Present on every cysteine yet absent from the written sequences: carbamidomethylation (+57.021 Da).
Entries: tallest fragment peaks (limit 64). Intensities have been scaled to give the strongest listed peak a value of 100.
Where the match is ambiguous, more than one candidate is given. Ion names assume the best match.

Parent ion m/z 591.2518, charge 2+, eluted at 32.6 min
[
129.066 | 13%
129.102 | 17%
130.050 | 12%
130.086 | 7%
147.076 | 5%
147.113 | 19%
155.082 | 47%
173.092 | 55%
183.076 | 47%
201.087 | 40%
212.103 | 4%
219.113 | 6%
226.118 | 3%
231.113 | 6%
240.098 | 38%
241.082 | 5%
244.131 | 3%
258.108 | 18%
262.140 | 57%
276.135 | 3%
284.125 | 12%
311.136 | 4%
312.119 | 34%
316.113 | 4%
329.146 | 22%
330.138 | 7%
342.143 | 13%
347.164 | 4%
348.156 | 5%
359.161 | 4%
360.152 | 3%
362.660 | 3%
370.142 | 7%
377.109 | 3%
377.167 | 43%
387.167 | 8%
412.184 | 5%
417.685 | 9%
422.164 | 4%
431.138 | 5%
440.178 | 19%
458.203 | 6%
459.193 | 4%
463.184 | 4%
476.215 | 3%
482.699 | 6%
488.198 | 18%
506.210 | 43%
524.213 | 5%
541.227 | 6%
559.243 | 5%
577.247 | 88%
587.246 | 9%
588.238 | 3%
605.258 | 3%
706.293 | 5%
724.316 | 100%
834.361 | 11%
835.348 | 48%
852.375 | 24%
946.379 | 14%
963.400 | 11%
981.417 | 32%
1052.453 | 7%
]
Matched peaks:
147.113 → y1 +K
262.140 → y2 +D
377.167 → y3 +D
506.210 → y4 +E
577.247 → y5 +A
724.316 → y6 +F
362.660 → y6++
852.375 → y7 +Q
981.417 → y8 +E
1052.453 → y9 +A
201.087 → b2 +EA
605.258 → b5 +EQF
129.102 → y1-H2O
130.086 → y1-NH3
244.131 → y2-H2O
488.198 → y4-H2O
834.361 → y7-H2O
835.348 → y7-NH3
417.685 → y7-H2O++
963.400 → y8-H2O
482.699 → y8-NH3++
183.076 → b2-H2O
312.119 → b3-H2O
440.178 → b4-H2O
587.246 → b5-H2O
173.092 → a2
219.113 → int FA
240.098 → int EQ-H2O
258.108 → int EQ
276.135 → int QF
311.136 → int AEQ-H2O
316.113 → int AED
329.146 → int AEQ
348.156 → int FAE
431.138 → int AEDD
463.184 → int FAED
476.215 → int AEQF
Proposed peptides:
#1 EAEQFAEDDK	very strong
Calculated mass: 1180.4884 Da | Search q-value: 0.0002 | Residues whose order the peaks leave open: none

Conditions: Species listed for the study: Ramazzottius varieornatus and Hypsibius exemplaris. Experimental condition: material: storage cells; treatment: starved 48 h. Proteolytic enzyme: trypsin. These are HCD spectra acquired on Orbitrap Exploris 480.